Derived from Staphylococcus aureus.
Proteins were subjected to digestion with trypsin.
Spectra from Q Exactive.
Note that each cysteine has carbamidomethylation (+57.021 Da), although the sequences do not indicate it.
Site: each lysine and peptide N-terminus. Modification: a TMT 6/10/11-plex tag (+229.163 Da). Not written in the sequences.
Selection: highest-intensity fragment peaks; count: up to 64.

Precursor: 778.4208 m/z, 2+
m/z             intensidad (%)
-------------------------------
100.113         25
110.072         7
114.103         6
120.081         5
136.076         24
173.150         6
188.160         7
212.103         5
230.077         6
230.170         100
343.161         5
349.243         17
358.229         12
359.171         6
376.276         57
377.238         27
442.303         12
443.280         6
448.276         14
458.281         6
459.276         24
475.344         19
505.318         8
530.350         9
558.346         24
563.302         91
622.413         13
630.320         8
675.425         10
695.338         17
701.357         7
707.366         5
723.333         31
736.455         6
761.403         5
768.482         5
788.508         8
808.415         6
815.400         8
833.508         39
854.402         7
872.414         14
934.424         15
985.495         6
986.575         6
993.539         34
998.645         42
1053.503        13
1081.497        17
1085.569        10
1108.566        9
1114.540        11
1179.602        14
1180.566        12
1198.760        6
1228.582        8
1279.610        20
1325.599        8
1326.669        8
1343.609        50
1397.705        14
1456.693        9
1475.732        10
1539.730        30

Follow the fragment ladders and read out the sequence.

Taking the precursor at m/z 778.4208 with its charge of 2+, we get a neutral mass of 1554.827 Da.

Beginning at water plus a proton (19.018), read the y ions from the C-terminus:
y1 376.276: +357.258 = K(+229.16)
y2 475.344: +99.068 = V
y3 622.413: +147.069 = F
y4 736.455: +114.042 = N
y5 833.508: +97.053 = P
y6 993.539: +160.031 = C(+57.02)
y7 1108.566: +115.027 = D
y8 1179.602: +71.036 = A
Remaining mass between the last y ion and MH+: 376.23 = F with the terminal +229.16

Take a proton (1.007) as the start and read the b series from the N-terminus:
b1 377.238: +376.231 = F with the terminal +229.16
b2 448.276: +71.038 = A
b3 563.302: +115.026 = D
b4 723.333: +160.031 = C(+57.02)
b6 934.424: +211.091 = possibly N + P
b7 1081.497: +147.073 = F
b8 1180.566: +99.069 = V
From: last b ion; to: whole peptide (MH+ - H2O); difference: 357.26 = K(+229.16)

Answer: the peptide is FADCPNFVK, with calculated mass 1554.827 Da.

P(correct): 0.99
Ions assigned: 376.28 (y1) | 475.34 (y2) | 622.41 (y3) | 736.46 (y4) | 833.51 (y5) | 993.54 (y6) | 1108.57 (y7) | 1179.60 (y8) | 377.24 (b1) | 448.28 (b2) | 563.30 (b3) | 723.33 (b4) | 934.42 (b6) | 1081.50 (b7) | 1180.57 (b8) | 349.24 (a1) | 695.34 (a4) | 1053.50 (a7) | 359.17 (int(PNF)) | 120.08 (Imm-F) | 230.17 (tag ion)